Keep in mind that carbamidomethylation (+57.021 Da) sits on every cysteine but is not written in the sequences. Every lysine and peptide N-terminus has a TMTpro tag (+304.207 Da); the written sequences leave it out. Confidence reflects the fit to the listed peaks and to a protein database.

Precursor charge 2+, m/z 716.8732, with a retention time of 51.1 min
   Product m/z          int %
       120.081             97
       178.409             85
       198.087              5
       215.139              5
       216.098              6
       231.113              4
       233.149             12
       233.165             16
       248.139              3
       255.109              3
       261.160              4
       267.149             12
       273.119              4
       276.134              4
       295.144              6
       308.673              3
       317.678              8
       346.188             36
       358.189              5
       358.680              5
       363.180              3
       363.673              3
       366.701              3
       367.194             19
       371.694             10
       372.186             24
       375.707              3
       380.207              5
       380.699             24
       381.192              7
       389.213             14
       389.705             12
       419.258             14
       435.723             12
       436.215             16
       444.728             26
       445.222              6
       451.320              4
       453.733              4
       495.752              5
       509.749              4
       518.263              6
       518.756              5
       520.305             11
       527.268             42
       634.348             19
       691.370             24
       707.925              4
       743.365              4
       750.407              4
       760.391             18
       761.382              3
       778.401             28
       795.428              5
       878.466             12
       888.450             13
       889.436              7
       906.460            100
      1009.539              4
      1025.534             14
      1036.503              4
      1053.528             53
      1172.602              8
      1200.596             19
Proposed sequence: NTNGSQFFLT
Match confidence: very strong
Modified residues: only the fixed ones
Theoretical neutral mass: 1431.7319 Da
Backbone bonds with an ion: 8 of 9
Annotated peaks:
233.149	y2 +LT
419.258	b1 +N
520.305	b2 +T
634.348	b3 +N
691.370	b4 +G
778.401	b5 +S
906.460	b6 +Q
1053.528	b7 +F
1200.596	b8 +F
215.139	y2-H2O
760.391	b5-H2O
761.382	b5-NH3
888.450	b6-H2O
889.436	b6-NH3
1036.503	b7-NH3
750.407	a5
878.466	a6
1025.534	a7
1172.602	a8
198.087	int. TN-H2O
216.098	int. TN
233.165	int. FL-CO
248.139	int. QF-CO
255.109	int. TNG-H2O
261.160	int. FL
267.149	int. FF-CO
273.119	int. TNG
276.134	int. QF
295.144	int. FF
120.081	immonium F

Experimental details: Organism: Homo sapiens. Recorded for this sample: strain: HCT116; material: cell lysate; extract: soluble fraction after 48-58 °C heat gradient; multiplexed treatments: water control, O-acetyl-ADP-ribose, ADP-ribose, nicotinamide, NAD, AMP (1 mM each). Protein cleavage by trypsin. Acquisition: HCD on Orbitrap Fusion Lumos.